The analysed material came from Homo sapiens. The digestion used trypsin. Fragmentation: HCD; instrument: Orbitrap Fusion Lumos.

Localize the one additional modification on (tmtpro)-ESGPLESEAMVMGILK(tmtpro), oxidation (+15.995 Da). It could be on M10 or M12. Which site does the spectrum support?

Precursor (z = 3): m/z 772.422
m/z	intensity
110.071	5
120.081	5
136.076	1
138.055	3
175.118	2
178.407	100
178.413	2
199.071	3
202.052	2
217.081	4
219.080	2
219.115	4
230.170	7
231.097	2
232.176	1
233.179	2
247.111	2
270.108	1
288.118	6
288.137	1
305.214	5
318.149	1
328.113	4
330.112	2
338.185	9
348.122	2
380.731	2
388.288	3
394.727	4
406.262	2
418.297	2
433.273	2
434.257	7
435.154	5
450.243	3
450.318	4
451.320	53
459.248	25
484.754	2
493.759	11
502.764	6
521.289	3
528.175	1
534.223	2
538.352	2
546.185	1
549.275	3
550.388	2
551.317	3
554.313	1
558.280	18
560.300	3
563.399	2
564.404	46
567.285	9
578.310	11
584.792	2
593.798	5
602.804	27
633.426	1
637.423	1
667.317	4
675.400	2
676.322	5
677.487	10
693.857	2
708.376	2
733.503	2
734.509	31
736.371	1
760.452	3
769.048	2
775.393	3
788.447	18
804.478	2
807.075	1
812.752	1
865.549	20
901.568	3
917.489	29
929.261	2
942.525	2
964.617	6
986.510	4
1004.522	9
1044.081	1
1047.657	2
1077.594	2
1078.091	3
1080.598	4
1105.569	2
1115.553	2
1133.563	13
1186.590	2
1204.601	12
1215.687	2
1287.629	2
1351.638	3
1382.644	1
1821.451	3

It is M10, and not M12, that fits y5 at 865.549, y6 at 964.617 and b10 at 1351.638. site: M10 | peptide: (tmtpro)-ESGPLESEAM(ox)VMGILK(tmtpro).

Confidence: 99%
Peak annotations: 451.32 = y1; 564.40 = y2; 677.49 = y3; 734.51 = y4; 865.55 = y5; 433.27 = y5++; 964.62 = y6; 434.26 = b1; 521.29 = b2; 578.31 = b3; 788.45 = b5; 917.49 = b6; 1004.52 = b7; 1133.56 = b8; 1204.60 = b9; 1351.64 = b10; 1047.66 = y7-CH4SO; 560.30 = b3-H2O; 986.51 = b7-H2O; 1115.55 = b8-H2O; 1186.59 = b9-H2O; 1287.63 = b10-CH4SO; 406.26 = a1; 760.45 = a5; 1105.57 = a8; 199.07 = internal ES-H2O; 217.08 = internal ES; 219.08 = internal AM(ox); 219.12 = internal M(ox)V-CO; 247.11 = internal M(ox)V; 270.11 = internal SEA-H2O; 288.12 = internal SEA; 288.14 = internal VMG; 318.15 = internal AM(ox)V; 330.11 = internal EAM(ox)-H2O; 348.12 = internal EAM(ox); 435.15 = internal SEAM(ox); 305.21 = cleaved tag